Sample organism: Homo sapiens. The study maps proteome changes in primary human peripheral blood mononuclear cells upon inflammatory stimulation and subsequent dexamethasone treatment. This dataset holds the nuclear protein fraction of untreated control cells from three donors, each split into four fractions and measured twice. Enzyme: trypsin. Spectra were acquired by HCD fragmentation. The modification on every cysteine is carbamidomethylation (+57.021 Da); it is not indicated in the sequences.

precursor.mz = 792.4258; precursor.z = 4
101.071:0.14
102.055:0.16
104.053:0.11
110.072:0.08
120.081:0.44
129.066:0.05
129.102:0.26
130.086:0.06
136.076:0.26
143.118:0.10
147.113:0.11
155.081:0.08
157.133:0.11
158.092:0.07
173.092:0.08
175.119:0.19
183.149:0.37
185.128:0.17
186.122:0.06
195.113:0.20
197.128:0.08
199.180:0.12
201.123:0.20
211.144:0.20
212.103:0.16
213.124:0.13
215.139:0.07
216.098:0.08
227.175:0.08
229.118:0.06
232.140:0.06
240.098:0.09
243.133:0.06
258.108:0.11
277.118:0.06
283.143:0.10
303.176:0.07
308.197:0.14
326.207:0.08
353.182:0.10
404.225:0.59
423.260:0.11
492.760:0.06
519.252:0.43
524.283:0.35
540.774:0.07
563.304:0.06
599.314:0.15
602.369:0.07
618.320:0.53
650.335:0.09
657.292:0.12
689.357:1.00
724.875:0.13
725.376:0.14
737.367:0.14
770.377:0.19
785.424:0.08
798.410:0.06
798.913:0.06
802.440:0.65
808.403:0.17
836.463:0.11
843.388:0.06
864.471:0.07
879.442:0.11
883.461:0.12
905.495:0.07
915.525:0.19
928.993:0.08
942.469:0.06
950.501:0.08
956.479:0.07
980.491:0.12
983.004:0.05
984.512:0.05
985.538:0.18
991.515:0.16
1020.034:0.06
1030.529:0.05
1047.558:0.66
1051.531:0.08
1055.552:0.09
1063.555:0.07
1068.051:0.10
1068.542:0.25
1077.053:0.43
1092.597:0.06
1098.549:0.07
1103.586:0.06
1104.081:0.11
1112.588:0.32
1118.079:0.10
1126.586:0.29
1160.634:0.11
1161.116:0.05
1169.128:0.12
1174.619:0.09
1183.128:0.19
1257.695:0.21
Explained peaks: 689.357 is y7; 802.440 is y8; 404.225 is y4; 618.320 is y6; 519.252 is y5; 1077.053 is b19++; 1126.586 is b20++; 1068.542 is b19-NH3++; 770.377 is b6; 1183.128 is b21++; 175.119 is y1; 915.525 is y9; 985.538 is y19++; 185.128 is int IA; 102.055 is immonium E; 991.515 is b17++; 599.314 is b10++; 101.071 is a1; 199.180 is int LL-CO; 883.461 is b7; 657.292 is b5; 157.133 is int IA-CO; 258.108 is int EQ; 1068.051 is b19-H2O++; 1118.079 is b20-NH3++; 240.098 is int EQ-H2O; 1174.619 is b21-NH3++; 928.993 is y18++; 197.128 is int LT-H2O; 155.081 is int TA-H2O; 216.098 is int TN; 227.175 is int LL; 173.092 is int TA; 905.495 is b15++; 864.471 is y17++; 303.176 is y3; 215.139 is int LT; 158.092 is y1-NH3; 540.774 is b9-H2O++; 1098.549 is b9; 1020.034 is b18++; 243.133 is int LE; 232.140 is y2; 492.760 is b8++; 129.066 is int AG; 983.004 is b17-NH3++; 984.512 is b8
Likeliest peptide: QRDEQLLTNVLETLRGDGNVLIAVDTAGR
How sure: almost certain
Intensity explained: 53% | Organism: Homo sapiens | Residues the ladder does not order: Q1-Q5, T13-R15, G16-D17